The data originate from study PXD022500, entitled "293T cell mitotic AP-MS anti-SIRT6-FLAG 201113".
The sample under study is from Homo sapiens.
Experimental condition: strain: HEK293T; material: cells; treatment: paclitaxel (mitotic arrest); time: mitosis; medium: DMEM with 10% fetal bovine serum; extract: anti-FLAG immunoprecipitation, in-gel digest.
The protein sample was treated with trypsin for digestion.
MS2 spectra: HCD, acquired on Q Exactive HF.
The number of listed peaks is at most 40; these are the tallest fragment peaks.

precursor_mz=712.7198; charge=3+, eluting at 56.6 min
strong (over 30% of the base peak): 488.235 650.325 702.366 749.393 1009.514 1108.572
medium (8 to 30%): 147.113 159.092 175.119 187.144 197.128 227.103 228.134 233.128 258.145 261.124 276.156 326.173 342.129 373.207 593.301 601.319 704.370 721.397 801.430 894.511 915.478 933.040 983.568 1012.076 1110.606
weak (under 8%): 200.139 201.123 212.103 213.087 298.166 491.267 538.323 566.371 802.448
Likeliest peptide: [+57.0215]-GIDIHGVPYVINVTLPDEK
Confidence: 75%
Other possibilities: none
Neutral mass: 2135.138 Da
Annotated peaks:
147.113	y1
197.128	VP internal
200.139	a2
201.123	VT internal
213.087	PD internal
228.134	b2
233.128	PY-CO internal
258.145	y2-H2O
261.124	PY internal
276.156	y2
326.173	LPD internal
342.129	PDE internal
488.235	y4
593.301	b5
601.319	y5
650.325	b6
702.366	y6
721.397	a7
749.393	b7
801.430	y7
915.478	y8
1009.514	b9
1108.572	b10
1110.606	y10-NH3